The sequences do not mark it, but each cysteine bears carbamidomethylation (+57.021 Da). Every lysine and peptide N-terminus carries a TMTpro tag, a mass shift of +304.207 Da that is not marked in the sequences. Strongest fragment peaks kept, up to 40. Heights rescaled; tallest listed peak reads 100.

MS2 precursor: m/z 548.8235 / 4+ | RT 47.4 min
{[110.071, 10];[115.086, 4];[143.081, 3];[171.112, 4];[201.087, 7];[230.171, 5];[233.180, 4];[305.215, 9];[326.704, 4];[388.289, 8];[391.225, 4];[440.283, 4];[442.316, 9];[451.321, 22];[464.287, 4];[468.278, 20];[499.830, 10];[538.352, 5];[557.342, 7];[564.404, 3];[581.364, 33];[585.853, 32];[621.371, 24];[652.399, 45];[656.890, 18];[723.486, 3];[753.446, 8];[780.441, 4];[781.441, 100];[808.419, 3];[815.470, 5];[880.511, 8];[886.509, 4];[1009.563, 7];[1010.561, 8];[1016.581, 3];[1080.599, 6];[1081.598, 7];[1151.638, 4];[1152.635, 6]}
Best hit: YLAEVAAGDDKK
Confidence: confident
Mods: only the fixed ones
Formula: C80[13C]21H165N17[15N]6O29
Cleavages seen: 11 of 11
Stretches of unproven order: none
Assignments:
- b4, 781.441
- b3, 652.399
- b2, 581.364
- y5++, 585.853
- y6++, 621.371
- y1, 451.321
- b1, 468.278
- y7++, 656.890
- y3++, 499.830
- tag ion, 305.215
- y2++, 442.316
- a4, 753.446
- b5, 880.511
- y4++, 557.342
- int. AE, 201.087
- int. AA-CO, 115.086
- a1, 440.283
- int. VA, 171.112
- int. AA, 143.081

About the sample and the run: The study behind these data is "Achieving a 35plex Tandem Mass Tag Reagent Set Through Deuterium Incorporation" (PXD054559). Sample organism: Homo sapiens. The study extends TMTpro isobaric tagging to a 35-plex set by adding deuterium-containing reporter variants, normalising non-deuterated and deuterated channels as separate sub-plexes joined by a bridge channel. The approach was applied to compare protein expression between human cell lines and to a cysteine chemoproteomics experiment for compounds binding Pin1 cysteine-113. Experimental condition: material: cells. Digestion protease: trypsin. Fragmentation technique: HCD.